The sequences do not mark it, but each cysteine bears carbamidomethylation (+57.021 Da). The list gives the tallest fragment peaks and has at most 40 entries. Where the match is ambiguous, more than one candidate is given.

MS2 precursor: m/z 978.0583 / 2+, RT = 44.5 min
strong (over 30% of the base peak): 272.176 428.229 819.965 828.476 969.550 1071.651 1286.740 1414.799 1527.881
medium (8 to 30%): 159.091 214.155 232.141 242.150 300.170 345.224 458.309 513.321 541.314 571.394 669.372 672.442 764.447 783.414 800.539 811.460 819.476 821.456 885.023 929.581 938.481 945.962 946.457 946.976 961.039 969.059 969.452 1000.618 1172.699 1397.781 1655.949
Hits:
1) WIQIQNTAAEKTLLLGR	near certain, 99%
Modifications: none | Elemental formula: C88H147N25O25 | Calculated monoisotopic mass: 1954.1000 Da | Precursor error: +1.0 ppm | Intensity explained: 92% | Order not fixed by the main ion series: G16-R17
Peaks accounted for: 232.141 (y2), 345.224 (y3), 458.309 (y4), 571.394 (y5), 672.442 (y6), 800.539 (y7), 929.581 (y8), 1000.618 (y9), 1071.651 (y10), 1172.699 (y11), 1286.740 (y12), 1414.799 (y13), 1527.881 (y14), 764.447 (y14++), 1655.949 (y15), 828.476 (y15++), 885.023 (y16++), 300.170 (b2), 428.229 (b3), 541.314 (b4), 669.372 (b5), 783.414 (b6), 1397.781 (y13-NH3), 819.476 (y15-H2O++), 819.965 (y15-NH3++), 938.481 (b8-NH3), 272.176 (a2), 513.321 (a4), 969.059 (precursor-H2O++), 969.550 (precursor-NH3++), 214.155 (int IQ-CO), 242.150 (int IQ), 159.091 (imm. W)

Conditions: Sample details: run type: standard. The fragmentation method was HCD. Origin: chemical peptide synthesis.